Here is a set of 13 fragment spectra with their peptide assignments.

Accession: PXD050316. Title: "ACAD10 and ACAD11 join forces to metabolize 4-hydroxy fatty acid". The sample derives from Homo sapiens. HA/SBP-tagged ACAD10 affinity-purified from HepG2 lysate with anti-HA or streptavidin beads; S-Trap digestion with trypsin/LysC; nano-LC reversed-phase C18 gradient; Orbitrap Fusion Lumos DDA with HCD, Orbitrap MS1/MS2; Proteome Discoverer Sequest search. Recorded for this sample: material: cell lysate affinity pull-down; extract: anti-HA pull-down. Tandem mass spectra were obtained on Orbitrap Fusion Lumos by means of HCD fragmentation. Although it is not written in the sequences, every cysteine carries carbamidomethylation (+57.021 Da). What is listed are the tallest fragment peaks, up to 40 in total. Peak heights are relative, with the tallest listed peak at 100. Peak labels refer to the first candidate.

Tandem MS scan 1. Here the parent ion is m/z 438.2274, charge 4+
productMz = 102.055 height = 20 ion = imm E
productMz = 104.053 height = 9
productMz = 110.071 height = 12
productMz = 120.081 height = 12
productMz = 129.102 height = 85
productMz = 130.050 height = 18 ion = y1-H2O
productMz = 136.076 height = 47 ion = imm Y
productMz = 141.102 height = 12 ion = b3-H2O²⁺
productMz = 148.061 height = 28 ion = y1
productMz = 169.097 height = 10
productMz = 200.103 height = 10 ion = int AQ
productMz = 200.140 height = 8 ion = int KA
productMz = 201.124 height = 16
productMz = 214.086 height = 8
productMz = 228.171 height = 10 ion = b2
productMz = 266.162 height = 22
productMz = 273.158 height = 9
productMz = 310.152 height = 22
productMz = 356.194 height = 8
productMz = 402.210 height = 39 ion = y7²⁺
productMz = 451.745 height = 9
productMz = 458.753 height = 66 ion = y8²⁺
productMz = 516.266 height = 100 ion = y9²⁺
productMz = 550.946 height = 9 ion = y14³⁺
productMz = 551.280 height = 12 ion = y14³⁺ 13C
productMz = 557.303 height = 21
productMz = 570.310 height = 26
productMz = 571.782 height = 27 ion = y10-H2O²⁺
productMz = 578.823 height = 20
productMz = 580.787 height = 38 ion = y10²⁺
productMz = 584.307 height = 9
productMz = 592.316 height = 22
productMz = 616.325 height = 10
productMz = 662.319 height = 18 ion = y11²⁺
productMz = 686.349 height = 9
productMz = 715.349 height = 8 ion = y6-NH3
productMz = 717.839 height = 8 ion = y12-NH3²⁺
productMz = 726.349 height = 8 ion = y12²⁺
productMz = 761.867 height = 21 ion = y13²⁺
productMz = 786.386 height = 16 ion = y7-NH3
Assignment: VKAQYEDIANRSRAE
How sure: confident, 99%
PTMs: none
Chemical formula: C73H120N24O26
Error: -0.0 ppm
Order not shown by the fragments: A9-A14

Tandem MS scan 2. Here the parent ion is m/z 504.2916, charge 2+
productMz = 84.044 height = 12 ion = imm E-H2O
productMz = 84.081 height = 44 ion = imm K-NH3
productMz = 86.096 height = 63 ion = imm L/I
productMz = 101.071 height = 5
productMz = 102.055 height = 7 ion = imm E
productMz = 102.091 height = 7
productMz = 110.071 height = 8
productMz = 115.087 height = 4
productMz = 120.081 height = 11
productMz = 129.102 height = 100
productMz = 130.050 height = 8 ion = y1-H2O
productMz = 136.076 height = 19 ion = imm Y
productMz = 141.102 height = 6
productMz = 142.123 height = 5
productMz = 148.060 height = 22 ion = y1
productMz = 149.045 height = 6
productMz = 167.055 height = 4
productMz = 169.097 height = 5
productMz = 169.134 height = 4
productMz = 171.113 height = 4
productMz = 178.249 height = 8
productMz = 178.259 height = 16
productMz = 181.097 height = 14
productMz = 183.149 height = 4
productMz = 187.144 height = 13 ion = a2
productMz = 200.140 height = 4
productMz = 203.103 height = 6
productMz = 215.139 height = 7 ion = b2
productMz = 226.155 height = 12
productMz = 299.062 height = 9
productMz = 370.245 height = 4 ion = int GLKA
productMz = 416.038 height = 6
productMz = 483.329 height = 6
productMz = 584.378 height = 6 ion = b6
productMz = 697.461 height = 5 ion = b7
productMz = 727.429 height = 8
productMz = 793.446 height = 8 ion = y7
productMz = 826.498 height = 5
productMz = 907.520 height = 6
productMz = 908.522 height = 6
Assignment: LTGLKALYE
How sure: confident, 98%
PTMs: none
Chemical formula: C47H78N10O14
Error: -1.2 ppm
Order not shown by the fragments: L1-T2, G3-A6

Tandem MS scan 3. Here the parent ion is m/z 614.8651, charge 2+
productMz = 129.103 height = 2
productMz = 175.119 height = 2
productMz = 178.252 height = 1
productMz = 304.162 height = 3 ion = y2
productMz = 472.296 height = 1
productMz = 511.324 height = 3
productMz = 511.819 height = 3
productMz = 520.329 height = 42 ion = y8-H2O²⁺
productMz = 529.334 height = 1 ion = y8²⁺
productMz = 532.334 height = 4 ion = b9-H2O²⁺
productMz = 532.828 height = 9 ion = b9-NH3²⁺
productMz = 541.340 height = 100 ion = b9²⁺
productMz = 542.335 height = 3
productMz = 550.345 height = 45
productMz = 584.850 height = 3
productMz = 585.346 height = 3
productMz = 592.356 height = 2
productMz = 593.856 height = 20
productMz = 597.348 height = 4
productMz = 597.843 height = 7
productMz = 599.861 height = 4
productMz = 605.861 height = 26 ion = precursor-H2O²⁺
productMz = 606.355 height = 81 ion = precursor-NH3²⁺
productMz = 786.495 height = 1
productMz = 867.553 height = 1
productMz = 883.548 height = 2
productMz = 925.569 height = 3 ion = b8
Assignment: NGKISRLRRE
How sure: probable, 90%
PTMs: none
Chemical formula: C50H93N21O15
Error: -0.3 ppm
Order not shown by the fragments: N1-G2, K3-R8

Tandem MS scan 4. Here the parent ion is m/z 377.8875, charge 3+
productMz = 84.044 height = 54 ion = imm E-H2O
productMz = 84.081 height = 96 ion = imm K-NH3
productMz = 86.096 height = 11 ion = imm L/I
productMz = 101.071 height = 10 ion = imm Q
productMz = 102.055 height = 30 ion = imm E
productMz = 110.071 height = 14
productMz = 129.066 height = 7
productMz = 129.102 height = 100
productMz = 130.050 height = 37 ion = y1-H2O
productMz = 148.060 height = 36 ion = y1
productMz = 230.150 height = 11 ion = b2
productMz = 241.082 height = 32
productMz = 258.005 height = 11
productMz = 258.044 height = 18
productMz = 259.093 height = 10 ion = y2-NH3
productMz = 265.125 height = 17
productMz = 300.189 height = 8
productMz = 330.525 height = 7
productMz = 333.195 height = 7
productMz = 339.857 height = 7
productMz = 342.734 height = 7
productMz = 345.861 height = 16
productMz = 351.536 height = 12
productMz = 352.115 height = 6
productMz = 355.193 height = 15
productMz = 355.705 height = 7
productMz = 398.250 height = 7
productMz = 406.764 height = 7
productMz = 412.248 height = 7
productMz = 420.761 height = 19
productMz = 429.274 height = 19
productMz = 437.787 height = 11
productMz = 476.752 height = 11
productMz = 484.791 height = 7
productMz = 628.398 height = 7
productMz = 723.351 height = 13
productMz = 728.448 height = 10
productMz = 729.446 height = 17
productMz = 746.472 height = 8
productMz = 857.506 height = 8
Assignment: KTKTRLQQE
How sure: probable, 90%
PTMs: none
Chemical formula: C47H86N16O16
Error: -0.1 ppm
Order not shown by the fragments: K1-T2, K3-Q8

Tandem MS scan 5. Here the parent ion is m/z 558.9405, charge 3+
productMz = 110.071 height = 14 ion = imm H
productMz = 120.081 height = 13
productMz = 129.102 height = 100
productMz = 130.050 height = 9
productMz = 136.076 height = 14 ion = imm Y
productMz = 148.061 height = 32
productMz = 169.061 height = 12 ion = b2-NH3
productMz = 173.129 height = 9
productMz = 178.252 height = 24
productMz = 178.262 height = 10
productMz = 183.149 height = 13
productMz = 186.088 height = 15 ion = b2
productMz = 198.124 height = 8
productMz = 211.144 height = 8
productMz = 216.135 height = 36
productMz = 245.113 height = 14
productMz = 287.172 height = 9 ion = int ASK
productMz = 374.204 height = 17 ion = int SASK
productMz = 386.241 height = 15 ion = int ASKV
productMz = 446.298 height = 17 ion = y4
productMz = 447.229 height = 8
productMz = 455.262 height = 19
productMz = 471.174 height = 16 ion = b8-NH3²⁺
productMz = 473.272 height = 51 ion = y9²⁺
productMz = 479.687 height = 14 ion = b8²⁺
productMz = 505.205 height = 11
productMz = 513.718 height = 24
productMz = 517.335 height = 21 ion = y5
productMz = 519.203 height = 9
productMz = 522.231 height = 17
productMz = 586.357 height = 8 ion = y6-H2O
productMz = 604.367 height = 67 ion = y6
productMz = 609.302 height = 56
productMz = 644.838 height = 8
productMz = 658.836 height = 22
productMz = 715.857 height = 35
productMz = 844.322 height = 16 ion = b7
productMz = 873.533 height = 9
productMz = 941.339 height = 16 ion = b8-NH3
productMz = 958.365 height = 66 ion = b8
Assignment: GQEDHYNNLSASKVL
How sure: confident, 99%
PTMs: none
Chemical formula: C71H111N21O26
Error: -0.7 ppm
Order not shown by the fragments: G1-Q2, E3-Y6, S12-L15

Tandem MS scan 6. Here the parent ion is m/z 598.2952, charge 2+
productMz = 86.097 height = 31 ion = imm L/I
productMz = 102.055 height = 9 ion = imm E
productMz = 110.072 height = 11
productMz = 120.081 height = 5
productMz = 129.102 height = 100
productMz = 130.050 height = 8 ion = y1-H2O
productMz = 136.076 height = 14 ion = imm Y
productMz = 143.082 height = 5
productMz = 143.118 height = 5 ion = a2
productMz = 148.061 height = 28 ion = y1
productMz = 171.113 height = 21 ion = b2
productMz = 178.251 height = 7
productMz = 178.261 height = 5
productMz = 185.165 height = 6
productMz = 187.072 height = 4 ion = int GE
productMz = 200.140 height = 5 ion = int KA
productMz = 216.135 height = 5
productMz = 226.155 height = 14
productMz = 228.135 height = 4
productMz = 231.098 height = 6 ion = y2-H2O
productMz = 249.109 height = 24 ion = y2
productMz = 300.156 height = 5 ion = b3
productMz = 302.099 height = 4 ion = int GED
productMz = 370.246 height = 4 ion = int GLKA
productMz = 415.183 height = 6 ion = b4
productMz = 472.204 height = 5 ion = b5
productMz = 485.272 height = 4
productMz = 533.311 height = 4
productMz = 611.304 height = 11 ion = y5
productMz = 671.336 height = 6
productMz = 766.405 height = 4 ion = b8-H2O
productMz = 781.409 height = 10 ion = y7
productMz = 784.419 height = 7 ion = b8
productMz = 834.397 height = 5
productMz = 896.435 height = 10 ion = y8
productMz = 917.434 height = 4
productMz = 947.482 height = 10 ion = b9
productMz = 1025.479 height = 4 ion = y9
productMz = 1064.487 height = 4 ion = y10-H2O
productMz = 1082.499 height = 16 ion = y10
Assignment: LGEDGLKAYTE
How sure: confident, 99%
PTMs: none
Chemical formula: C52H82N12O20
Error: -0.8 ppm
Order not shown by the fragments: K7-A8

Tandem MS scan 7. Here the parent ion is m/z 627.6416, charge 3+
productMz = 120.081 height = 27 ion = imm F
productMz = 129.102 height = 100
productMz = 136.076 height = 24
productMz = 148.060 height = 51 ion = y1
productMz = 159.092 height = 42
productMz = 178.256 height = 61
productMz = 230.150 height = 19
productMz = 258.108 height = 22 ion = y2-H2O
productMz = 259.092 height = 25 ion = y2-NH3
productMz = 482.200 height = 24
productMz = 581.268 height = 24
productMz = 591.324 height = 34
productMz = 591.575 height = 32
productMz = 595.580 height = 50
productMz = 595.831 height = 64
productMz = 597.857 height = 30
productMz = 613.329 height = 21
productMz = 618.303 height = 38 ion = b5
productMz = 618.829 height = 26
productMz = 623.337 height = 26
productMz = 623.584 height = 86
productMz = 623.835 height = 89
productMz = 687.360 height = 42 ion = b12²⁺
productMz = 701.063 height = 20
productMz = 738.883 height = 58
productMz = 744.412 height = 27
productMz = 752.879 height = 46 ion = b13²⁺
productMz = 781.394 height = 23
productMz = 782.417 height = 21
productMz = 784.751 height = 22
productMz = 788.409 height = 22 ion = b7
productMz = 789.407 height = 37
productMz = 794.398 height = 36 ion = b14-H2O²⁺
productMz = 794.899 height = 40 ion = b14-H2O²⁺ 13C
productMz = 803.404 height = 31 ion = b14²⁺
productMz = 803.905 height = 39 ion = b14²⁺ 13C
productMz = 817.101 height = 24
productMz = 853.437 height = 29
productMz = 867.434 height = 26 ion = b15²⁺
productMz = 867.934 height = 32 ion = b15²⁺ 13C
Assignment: MRTTQLGPGRFQMTQE
How sure: probable, 90%
PTMs: none
Chemical formula: C78H129N25O25S2
Error: -0.2 ppm
Order not shown by the fragments: M1-Q5, L6-G7, P8-Q12

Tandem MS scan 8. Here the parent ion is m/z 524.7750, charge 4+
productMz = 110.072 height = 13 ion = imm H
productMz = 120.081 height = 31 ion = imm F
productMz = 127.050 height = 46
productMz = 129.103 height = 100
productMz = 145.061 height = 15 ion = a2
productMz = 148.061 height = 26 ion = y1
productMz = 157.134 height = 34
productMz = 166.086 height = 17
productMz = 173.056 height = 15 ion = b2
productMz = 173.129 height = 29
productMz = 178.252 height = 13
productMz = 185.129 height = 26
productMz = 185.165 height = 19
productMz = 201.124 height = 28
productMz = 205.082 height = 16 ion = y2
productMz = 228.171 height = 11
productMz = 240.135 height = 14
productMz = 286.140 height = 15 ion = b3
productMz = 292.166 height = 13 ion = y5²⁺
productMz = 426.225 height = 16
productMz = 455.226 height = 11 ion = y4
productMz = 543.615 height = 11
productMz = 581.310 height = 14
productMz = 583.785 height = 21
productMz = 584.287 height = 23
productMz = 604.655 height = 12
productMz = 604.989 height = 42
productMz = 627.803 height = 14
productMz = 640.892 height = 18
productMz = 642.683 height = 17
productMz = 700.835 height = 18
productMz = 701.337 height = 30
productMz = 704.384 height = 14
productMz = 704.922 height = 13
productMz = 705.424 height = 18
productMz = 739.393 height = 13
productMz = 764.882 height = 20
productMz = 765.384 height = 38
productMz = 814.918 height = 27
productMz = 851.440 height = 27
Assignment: GDLAIVKFSPNEQNKHIGE
How sure: probable, 90%
PTMs: none
Chemical formula: C92H146N26O30
Error: +0.5 ppm
Order not shown by the fragments: G1-D2, A4-N14, H16-I17

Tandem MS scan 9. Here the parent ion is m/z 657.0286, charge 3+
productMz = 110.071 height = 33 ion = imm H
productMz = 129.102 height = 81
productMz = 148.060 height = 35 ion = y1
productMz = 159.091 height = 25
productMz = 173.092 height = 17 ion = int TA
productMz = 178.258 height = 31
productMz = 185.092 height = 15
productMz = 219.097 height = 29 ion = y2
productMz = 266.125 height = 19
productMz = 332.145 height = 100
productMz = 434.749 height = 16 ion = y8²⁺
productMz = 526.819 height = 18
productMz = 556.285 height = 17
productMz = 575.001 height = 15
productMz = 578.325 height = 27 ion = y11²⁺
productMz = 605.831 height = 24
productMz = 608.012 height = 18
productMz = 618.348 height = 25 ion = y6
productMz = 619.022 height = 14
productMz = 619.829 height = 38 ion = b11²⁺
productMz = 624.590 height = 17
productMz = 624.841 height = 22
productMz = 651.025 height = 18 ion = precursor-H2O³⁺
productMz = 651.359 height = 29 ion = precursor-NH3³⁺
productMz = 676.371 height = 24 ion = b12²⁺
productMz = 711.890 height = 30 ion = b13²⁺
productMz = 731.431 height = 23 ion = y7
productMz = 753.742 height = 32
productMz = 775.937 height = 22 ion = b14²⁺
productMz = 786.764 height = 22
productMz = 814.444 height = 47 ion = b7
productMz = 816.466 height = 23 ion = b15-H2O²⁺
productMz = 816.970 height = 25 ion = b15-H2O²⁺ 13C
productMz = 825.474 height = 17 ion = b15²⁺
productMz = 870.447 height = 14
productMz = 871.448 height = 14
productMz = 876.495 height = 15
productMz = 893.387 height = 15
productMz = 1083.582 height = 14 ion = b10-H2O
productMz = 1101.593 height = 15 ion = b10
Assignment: DVKRTVDLSSHLAKVTAE
How sure: confident, 99%
PTMs: none
Chemical formula: C84H145N25O29
Error: -0.0 ppm
Order not shown by the fragments: D1-D7, L8-S10

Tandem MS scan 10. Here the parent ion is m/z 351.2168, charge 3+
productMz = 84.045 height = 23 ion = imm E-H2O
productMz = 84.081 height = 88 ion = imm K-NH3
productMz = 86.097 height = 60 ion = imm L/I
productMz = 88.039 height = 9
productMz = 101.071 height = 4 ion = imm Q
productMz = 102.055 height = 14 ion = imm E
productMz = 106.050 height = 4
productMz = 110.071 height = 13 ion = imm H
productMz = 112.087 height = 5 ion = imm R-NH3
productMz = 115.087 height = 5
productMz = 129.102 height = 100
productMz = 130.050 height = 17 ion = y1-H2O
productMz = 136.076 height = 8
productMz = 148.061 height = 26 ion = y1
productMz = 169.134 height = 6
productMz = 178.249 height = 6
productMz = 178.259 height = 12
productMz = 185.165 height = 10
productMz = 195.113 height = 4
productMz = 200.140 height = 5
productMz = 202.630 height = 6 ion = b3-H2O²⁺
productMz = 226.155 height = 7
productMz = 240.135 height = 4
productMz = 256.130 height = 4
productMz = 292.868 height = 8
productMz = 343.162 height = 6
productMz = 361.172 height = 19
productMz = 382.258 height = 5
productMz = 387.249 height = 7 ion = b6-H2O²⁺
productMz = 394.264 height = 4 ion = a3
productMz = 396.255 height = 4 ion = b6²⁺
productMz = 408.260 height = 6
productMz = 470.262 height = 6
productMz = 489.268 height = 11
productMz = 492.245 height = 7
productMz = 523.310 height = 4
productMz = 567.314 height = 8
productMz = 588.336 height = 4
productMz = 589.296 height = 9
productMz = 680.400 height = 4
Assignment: RKHQKLLE
How sure: probable, 90%
PTMs: none
Chemical formula: C46H82N16O12
Error: -1.2 ppm
Order not shown by the fragments: R1-L6

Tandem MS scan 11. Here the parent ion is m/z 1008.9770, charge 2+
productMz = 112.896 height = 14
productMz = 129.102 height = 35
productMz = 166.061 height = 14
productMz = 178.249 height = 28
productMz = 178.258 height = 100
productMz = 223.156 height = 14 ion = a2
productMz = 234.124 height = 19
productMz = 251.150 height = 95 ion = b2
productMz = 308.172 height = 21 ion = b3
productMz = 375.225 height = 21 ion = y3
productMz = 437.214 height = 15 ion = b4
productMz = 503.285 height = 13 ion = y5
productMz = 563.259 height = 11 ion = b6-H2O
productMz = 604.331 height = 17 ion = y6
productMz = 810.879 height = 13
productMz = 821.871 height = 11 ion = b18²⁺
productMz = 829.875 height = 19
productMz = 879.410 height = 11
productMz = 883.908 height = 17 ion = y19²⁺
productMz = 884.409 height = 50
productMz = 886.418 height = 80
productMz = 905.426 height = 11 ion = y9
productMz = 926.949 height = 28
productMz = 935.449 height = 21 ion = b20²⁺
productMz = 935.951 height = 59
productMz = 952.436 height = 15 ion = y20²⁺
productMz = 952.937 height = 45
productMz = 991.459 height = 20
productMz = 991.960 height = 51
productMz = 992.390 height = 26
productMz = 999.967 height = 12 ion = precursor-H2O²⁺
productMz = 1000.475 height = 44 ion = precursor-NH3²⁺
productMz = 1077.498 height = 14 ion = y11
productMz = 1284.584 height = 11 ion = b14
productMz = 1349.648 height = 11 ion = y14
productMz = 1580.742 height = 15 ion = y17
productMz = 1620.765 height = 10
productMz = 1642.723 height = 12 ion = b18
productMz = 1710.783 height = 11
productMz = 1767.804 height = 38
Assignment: LHGEGSSSGKATGDETGAKVE
How sure: confident, 99%
PTMs: none
Chemical formula: C81H133N25O35
Error: -0.1 ppm
Order not shown by the fragments: G5-S7, S8-K10, A11-T12, G13-D14, G17-A18, K19-V20

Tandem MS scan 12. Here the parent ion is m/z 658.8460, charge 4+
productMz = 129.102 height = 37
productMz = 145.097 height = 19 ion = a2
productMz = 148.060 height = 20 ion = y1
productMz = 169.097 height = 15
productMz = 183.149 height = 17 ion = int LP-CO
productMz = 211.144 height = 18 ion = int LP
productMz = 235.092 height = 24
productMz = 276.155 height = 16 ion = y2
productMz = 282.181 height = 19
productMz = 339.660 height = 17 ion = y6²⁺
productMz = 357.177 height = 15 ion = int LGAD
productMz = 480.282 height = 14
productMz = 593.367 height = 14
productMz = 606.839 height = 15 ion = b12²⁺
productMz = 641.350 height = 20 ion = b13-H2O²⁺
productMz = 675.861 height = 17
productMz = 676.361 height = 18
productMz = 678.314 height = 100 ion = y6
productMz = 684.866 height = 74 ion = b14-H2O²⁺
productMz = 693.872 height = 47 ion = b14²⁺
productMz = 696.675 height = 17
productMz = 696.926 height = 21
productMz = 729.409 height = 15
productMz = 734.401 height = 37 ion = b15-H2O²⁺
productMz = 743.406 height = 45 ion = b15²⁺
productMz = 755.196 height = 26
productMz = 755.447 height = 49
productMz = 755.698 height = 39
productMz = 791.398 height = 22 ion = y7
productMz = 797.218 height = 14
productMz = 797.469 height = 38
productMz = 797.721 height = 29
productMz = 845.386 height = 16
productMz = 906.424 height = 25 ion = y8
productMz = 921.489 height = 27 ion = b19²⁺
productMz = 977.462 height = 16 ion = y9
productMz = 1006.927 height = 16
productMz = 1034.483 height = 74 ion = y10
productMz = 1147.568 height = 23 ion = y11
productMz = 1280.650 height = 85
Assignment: TAKATPRLASTNSSVLGADLPSSMKE
How sure: probable, 90%
PTMs: none
Chemical formula: C110H190N32O40S
Error: +0.4 ppm
Order not shown by the fragments: T1-N12, P21-M24

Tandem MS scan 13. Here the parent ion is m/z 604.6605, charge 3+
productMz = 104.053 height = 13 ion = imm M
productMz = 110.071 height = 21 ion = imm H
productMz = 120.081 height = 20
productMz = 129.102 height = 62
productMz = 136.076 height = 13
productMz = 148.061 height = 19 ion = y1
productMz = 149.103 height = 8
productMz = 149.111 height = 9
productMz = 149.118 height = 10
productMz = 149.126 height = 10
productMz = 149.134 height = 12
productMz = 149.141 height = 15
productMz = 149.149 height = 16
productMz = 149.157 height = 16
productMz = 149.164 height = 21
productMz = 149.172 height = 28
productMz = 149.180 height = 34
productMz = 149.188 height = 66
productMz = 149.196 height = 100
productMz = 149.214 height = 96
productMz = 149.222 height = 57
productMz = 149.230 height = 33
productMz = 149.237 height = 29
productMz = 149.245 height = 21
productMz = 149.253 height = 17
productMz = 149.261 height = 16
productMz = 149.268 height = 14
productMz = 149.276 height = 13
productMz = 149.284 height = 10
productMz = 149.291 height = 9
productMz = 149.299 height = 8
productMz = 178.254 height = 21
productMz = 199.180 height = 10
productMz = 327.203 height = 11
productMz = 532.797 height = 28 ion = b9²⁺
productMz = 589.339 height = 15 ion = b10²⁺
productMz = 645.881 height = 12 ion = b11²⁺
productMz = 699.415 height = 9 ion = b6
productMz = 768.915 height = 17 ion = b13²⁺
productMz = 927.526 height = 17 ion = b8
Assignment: RSILTQIDHILMDKE
How sure: confident, 99%
PTMs: none
Chemical formula: C78H134N22O25S
Error: -0.8 ppm
Order not shown by the fragments: R1-Q6, I7-D8, M12-D13